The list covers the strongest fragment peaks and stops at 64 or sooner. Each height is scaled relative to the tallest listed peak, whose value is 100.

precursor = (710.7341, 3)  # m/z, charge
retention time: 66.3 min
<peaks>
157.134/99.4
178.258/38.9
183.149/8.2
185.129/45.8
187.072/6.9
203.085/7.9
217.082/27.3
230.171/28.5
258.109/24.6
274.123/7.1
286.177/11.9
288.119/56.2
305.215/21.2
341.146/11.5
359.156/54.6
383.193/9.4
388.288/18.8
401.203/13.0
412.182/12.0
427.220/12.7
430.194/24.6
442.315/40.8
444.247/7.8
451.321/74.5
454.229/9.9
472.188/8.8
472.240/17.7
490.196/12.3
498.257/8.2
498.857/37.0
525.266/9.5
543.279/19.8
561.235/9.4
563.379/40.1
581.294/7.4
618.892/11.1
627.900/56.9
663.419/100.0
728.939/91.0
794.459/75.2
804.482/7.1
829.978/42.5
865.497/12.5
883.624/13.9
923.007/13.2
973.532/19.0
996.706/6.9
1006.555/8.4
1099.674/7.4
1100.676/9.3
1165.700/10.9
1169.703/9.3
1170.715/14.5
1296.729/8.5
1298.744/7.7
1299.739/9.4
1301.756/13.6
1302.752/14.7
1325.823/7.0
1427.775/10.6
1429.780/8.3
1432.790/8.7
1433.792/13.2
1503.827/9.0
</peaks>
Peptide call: AITDAAMMAEELK[+304.2071]K[+304.2071]
Est. probability: 99%
Runners-up: none found
Mods: a TMTpro tag on K13 and a TMTpro tag on K14 | Molecular formula: C80[13C]14H162N18[15N]4O28S2 | Error: +3.9 ppm | Cleavages seen: 12 of 13 | Measured neutral mass: 2129.180 Da | Residues the ladder does not order: A1-I2
Interpreted peaks:
<peaks>
157.134/99.4 (a2)
178.258/38.9 (?)
183.149/8.2 (?)
185.129/45.8 (b2)
187.072/6.9 (internal DA)
203.085/7.9 (internal AM)
217.082/27.3 (internal TD)
230.171/28.5 (?)
258.109/24.6 (internal DAA)
274.123/7.1 (internal AAM)
286.177/11.9 (b3)
288.119/56.2 (internal TDA)
305.215/21.2 (whole tag)
341.146/11.5 (?)
359.156/54.6 (internal TDAA)
383.193/9.4 (b4-18)
388.288/18.8 (?)
401.203/13.0 (b4)
412.182/12.0 (?)
427.220/12.7 (?)
430.194/24.6 (?)
442.315/40.8 (y2(2+))
444.247/7.8 (a5)
451.321/74.5 (y1)
454.229/9.9 (b5-18)
472.188/8.8 (?)
472.240/17.7 (b5)
490.196/12.3 (?)
498.257/8.2 (?)
498.857/37.0 (y3(2+))
525.266/9.5 (b6-18)
543.279/19.8 (b6)
561.235/9.4 (?)
563.379/40.1 (y4(2+))
581.294/7.4 (?)
618.892/11.1 (y5-18(2+))
627.900/56.9 (y5(2+))
663.419/100.0 (y6(2+))
728.939/91.0 (y7(2+))
794.459/75.2 (y8(2+))
804.482/7.1 (internal EELK[+304.2071])
829.978/42.5 (y9(2+))
865.497/12.5 (y10(2+))
883.624/13.9 (y2)
923.007/13.2 (y11(2+))
973.532/19.0 (y12(2+))
996.706/6.9 (y3)
1006.555/8.4 (?)
1099.674/7.4 (?)
1100.676/9.3 (?)
1165.700/10.9 (?)
1169.703/9.3 (?)
1170.715/14.5 (?)
1296.729/8.5 (?)
1298.744/7.7 (?)
1299.739/9.4 (?)
1301.756/13.6 (?)
1302.752/14.7 (?)
1325.823/7.0 (y6)
1427.775/10.6 (?)
1429.780/8.3 (?)
1432.790/8.7 (?)
1433.792/13.2 (?)
1503.827/9.0 (?)
</peaks>

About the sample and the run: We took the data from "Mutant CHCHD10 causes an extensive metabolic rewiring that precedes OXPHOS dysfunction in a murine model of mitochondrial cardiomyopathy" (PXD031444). The sample was sourced from Mus musculus. The sample was digested using trypsin. Instrument and fragmentation method: Orbitrap Fusion Lumos, HCD.